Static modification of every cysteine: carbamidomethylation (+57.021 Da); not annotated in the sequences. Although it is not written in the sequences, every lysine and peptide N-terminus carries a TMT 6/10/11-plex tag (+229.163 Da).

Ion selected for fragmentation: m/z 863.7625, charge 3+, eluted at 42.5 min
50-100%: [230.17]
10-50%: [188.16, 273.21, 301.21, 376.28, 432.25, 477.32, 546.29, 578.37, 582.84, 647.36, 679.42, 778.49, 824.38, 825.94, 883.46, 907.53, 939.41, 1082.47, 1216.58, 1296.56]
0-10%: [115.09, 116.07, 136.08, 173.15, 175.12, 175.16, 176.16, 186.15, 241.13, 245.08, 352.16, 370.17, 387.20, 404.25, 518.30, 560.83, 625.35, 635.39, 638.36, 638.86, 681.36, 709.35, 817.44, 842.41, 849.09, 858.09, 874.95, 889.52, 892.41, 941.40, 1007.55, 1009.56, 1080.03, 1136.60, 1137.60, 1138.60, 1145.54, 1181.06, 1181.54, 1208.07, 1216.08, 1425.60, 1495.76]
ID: AMNYDDE[Methyl]VDETREVTTTK
Probability: 0.90
Could also be: none found
Mods: methylation on E7 | Calculated mass: 2588.2682 Da | Error: -1.0 ppm | Explained intensity: 80% | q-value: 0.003 | Protein match: Titin (Ttn, A2ASS6) | Species: Mus musculus | Measured neutral mass: 2588.266 Da | Order not fixed by the main ion series: T11-R12
Interpreted peaks: 136.08 = Y immonium, 230.17 = cleaved tag, 245.08 = int(DE), 273.21 = a1, 301.21 = b1, 376.28 = y1, 387.20 = int(ETR), 404.25 = a2, 432.25 = b2, 477.32 = y2, 518.30 = a3, 546.29 = b3, 578.37 = y3, 582.84 = y8++, 638.36 = y9-H2O++, 638.86 = y9-H2O++ 13C, 647.36 = y9++, 679.42 = y4, 681.36 = a4, 709.35 = b4, 778.49 = y5, 817.44 = y12-NH3++, 824.38 = b5, 825.94 = y12++, 858.09 = p-NH3+++, 874.95 = y13-NH3++, 883.46 = y13++, 889.52 = y6-H2O, 907.53 = y6, 939.41 = b6, 1082.47 = b7, 1181.54 = b8, 1296.56 = b9, 1425.60 = b10

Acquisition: The sample material stems from Mus musculus. The enzyme used for digestion was trypsin. Note that the data were acquired on Q Exactive with HCD fragmentation.